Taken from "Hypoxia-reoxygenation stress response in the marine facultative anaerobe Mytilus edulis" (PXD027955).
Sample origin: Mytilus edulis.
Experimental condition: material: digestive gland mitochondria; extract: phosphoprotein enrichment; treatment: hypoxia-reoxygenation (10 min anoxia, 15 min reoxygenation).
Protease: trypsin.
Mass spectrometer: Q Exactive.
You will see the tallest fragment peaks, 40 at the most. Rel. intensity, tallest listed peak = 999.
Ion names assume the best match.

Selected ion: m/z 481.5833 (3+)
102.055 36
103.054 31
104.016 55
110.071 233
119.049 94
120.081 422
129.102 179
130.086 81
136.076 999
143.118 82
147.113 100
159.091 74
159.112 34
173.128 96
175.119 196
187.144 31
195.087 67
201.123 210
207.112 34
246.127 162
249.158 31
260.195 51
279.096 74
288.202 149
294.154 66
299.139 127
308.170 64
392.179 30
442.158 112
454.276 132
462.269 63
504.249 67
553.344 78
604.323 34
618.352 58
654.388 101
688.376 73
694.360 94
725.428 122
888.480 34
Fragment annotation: 147.113 -> y1+, 260.195 -> y2+, 454.276 -> y4+, 553.344 -> y5+, 654.388 -> y6+, 725.428 -> y7+, 888.480 -> y8+, 442.158 -> b3+, 129.102 -> y1-H2O+, 130.086 -> y1-NH3+, 299.139 -> a2+, 173.128 -> internal TV-CO, 195.087 -> internal GH, 201.123 -> internal TV, 279.096 -> internal YD, 294.154 -> internal VGH, 308.170 -> internal GHI, 392.179 -> internal YDL, 110.071 -> imm(H), 136.076 -> imm(Y)
Rank 1: YYDLYATVGHIK (prob. 99%)
Modifications: none | Monoisotopic mass: 1441.7242 Da | Explained intensity: 62% | Backbone bonds with an ion: 8 of 11 | Neutral mass: 1441.728 Da